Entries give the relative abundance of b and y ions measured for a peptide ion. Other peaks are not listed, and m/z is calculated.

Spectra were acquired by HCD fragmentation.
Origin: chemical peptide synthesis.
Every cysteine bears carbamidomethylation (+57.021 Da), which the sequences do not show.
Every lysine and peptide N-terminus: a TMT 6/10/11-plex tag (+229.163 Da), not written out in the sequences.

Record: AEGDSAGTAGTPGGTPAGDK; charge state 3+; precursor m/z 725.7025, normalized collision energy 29
358.71[278] y5²⁺
376.28[296] y1
514.78[592] y9²⁺
548.32[185] y3
602.30[130] b4
619.36[130] y4
689.33[111] b5
716.41[999] y5
760.37[148] b6
874.48[55] y7
918.44[222] b8
931.50[130] y8
989.47[259] b9
1028.56[666] y9
1046.50[204] b10
1147.54[518] b11

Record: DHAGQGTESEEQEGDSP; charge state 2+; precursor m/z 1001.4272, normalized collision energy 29
116.07[90] y1
203.10[130] y2
345.20[100] b1
482.26[180] b2
504.19[50] y5
513.25[90] b8²⁺
553.29[210] b3
556.76[70] b9²⁺
610.31[110] b4
621.28[190] b10²⁺
632.25[50] y6
685.80[420] b11²⁺
738.37[220] b5
749.83[579] b12²⁺
761.29[30] y7
795.39[80] b6
814.36[639] b13²⁺
842.87[210] b14²⁺
896.44[100] b7
900.38[999] b15²⁺
943.90[609] b16²⁺
1025.48[250] b8
1112.52[100] b9
1241.56[210] b10
1370.60[240] b11
1498.66[100] b12
1627.70[20] b13

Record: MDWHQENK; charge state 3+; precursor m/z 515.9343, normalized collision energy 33
245.66[50] y2²⁺
361.21[40] b1
374.21[40] y4²⁺
376.28[310] y1
400.19[280] b4²⁺
442.74[210] y5²⁺
464.22[360] b5²⁺
476.24[999] b2
490.32[360] y2
528.74[160] b6²⁺
535.78[320] y6²⁺
585.76[30] b7²⁺
593.30[20] y7²⁺
619.36[629] y3
662.32[220] b3
747.42[430] y4
799.38[260] b4

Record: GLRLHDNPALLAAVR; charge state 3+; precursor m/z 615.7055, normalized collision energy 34
175.12[519] y1
274.19[30] y2
278.69[140] b3²⁺
287.19[30] b1
335.23[20] b4²⁺
345.22[50] y3
400.28[40] b2
403.76[120] b5²⁺
405.76[30] y8²⁺
416.26[150] y4
461.28[999] b6²⁺
518.30[440] b7²⁺
529.35[220] y5
556.38[30] b3
566.82[210] b8²⁺
602.34[699] b9²⁺
642.43[260] y6
658.89[759] b10²⁺
669.46[20] b4
713.47[150] y7
715.43[380] b11²⁺
750.95[270] b12²⁺
786.46[130] b13²⁺
806.52[20] b5
810.52[589] y8
836.00[90] b14²⁺
921.55[70] b6
924.56[599] y9
1035.59[50] b7
1039.59[170] y10
1176.65[60] y11
1289.73[40] y12
1316.76[10] b10

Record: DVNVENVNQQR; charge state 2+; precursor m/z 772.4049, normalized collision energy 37
175.12[559] y1
303.18[110] y2
345.20[999] b1
431.24[90] y3
444.27[330] b2
545.28[150] y4
558.31[649] b3
644.35[110] y5
657.38[430] b4
758.39[450] y6
786.42[549] b5
887.43[310] y7
900.46[699] b6
986.50[210] y8
999.53[290] b7
1100.54[470] y9
1113.57[210] b8
1199.61[679] y10
1241.63[90] b9

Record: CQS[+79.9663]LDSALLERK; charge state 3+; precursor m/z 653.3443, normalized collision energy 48
266.69[170] y2²⁺
331.21[70] y3²⁺
376.28[999] y1
390.20[529] b1
479.82[110] y6²⁺
518.26[230] b2
523.33[470] y7²⁺
532.38[70] y2
580.85[60] y8²⁺
661.42[30] y3
774.50[50] y4
1045.66[90] y7
1160.68[40] y8

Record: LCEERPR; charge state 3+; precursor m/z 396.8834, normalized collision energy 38
136.59[50] y2²⁺
175.12[999] y1
214.64[210] y3²⁺
272.17[779] y2
279.16[949] y4²⁺
343.25[639] b1
343.68[60] y5²⁺
423.70[230] y6²⁺
428.27[60] y3
459.24[90] b5²⁺
503.28[450] b2
557.32[20] y4
632.33[290] b3
686.36[30] y5
761.37[70] b4
846.39[60] y6

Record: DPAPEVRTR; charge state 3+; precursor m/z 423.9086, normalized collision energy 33
175.12[67] y1
266.17[833] y4²⁺
276.17[33] y2
345.20[599] b1
379.22[216] y6²⁺
414.74[50] y7²⁺
442.25[133] b2
463.26[999] y8²⁺
497.78[33] b7²⁺
513.29[216] b3
531.34[17] y4
739.38[133] b5
757.43[50] y6

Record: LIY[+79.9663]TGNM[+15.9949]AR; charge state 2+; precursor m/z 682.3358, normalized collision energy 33
175.12[739] y1
246.16[390] y2
343.25[999] b1
393.19[80] y3
456.34[440] b2
507.23[60] y4
511.21[20] y8²⁺
564.26[70] y5
665.30[100] y6
699.37[120] b3
800.42[70] b4
857.44[70] b5
908.33[80] y7
971.48[170] b6
1021.42[150] y8
1118.52[40] b7
1189.55[70] b8

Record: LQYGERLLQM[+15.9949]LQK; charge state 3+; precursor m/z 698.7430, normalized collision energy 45
343.25[799] b1
376.28[999] y1
471.31[889] b2
488.77[340] b6²⁺
504.33[519] y2
545.32[120] b7²⁺
601.86[120] b8²⁺
617.42[300] y3
634.38[330] b3
665.89[260] b9²⁺
691.40[290] b4
764.45[60] y4
820.44[410] b5
976.54[40] b6
1089.63[50] b7
1202.71[100] b8
1330.77[80] b9
1718.95[180] b12

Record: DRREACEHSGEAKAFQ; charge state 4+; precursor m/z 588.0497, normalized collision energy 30
147.08[679] y1
294.14[350] y2
329.20[70] b3²⁺
345.20[430] b1
365.18[50] y3
382.86[40] b7³⁺
397.24[30] y5²⁺
428.54[180] b8³⁺
457.55[230] b9³⁺
476.56[80] b10³⁺
519.57[599] b11³⁺
533.79[50] y8²⁺
543.25[300] b12³⁺
573.78[130] b7²⁺
642.31[300] b8²⁺
662.34[579] b13³⁺
669.00[480] y15³⁺
685.83[50] b9²⁺
686.02[999] b14³⁺
714.34[40] b10²⁺
722.44[160] y4
735.04[839] b15³⁺
778.86[100] b11²⁺
793.48[160] y5
922.52[40] y6
979.54[70] y7
1066.57[60] y8

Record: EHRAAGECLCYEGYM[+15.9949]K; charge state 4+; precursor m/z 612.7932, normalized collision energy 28
262.16[250] y2²⁺
343.69[310] y3²⁺
359.21[10] b1
372.20[220] y4²⁺
376.28[549] y1
380.85[60] b8³⁺
418.55[30] b9³⁺
436.72[60] y5²⁺
471.89[80] b10³⁺
490.76[60] b7²⁺
518.25[60] y6²⁺
523.31[769] y2
569.26[60] b12³⁺
570.77[320] b8²⁺
588.27[60] b13³⁺
627.32[729] b9²⁺
686.37[140] y3
707.33[999] b10²⁺
743.40[480] y4
788.86[500] b11²⁺
853.38[569] b12²⁺
872.44[110] y5
881.90[749] b13²⁺
963.43[120] b14²⁺
1035.50[40] y6

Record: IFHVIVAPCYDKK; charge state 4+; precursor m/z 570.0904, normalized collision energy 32
314.19[460] b3²⁺
343.25[30] b1
363.73[490] b4²⁺
367.27[130] y2²⁺
376.28[40] y1
420.27[250] b5²⁺
423.57[150] y6³⁺
424.78[20] y3²⁺
447.25[20] y7³⁺
469.80[140] b6²⁺
490.32[130] b2
505.32[40] b7²⁺
506.32[80] y4²⁺
550.99[10] y10³⁺
553.85[20] b8²⁺
586.33[100] y5²⁺
627.38[360] b3
634.86[999] y6²⁺
670.38[440] y7²⁺
719.91[400] y8²⁺
726.45[110] b4
733.53[10] y2
776.45[250] y9²⁺
825.99[20] y10²⁺
839.53[30] b5
938.60[20] b6
1009.64[20] b7
1011.62[10] y4
1268.71[10] y6

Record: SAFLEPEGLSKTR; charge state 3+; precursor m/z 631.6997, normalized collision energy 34
175.12[90] y1
276.17[20] y2
317.20[70] b1
360.73[20] y4²⁺
388.24[100] b2
417.27[20] y5²⁺
445.78[440] y6²⁺
510.31[10] y7²⁺
535.31[230] b3
558.83[999] y8²⁺
623.35[60] y9²⁺
648.39[250] b4
679.90[50] y10²⁺
720.46[40] y4
753.43[50] y11²⁺
777.43[450] b5
788.95[60] y12²⁺
809.47[20] b11²⁺
859.99[70] b12²⁺
890.56[40] y6
1003.53[60] b7
1019.60[10] y7
1060.55[20] b8
1116.66[100] y8
1245.70[20] y9